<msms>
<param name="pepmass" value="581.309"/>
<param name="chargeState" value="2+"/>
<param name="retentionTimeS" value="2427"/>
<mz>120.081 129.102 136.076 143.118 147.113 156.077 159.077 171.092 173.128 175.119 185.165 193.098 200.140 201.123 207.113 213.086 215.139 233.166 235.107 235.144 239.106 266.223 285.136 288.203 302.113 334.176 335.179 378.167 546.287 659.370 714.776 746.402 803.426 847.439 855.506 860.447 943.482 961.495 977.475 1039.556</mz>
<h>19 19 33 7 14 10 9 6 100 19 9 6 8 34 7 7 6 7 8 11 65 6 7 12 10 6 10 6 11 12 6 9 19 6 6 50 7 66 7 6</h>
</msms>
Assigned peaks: 175.119 y1, 288.203 y2, 546.287 y4, 659.370 y5, 746.402 y6, 803.426 y7, 860.447 y8, 961.495 y9, 201.123 b2, 943.482 y9-H2O, 173.128 a2, 159.077 TG internal, 215.139 LT internal
First choice: SLTGGSLEELR, very high, 99%
Theoretical neutral mass: 1160.6037 Da | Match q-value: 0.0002 | Source protein: DNA-dependent protein kinase catalytic subunit (PRKDC, P78527) | Position in protein: 1701-1711 | Species: Homo sapiens | Cleavage: one end was not made by the enzyme

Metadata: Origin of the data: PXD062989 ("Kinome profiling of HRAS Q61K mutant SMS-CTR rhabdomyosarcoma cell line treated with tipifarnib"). The origin of the sample is Homo sapiens. Recorded for this sample: strain: SMS-CTR; material: rhabdomyosarcoma cell line; genotype: HRAS Q61K mutant; extract: multiplexed kinase inhibitor bead enrichment. The proteins underwent trypsin digestion. Setup: Q Exactive HF, HCD.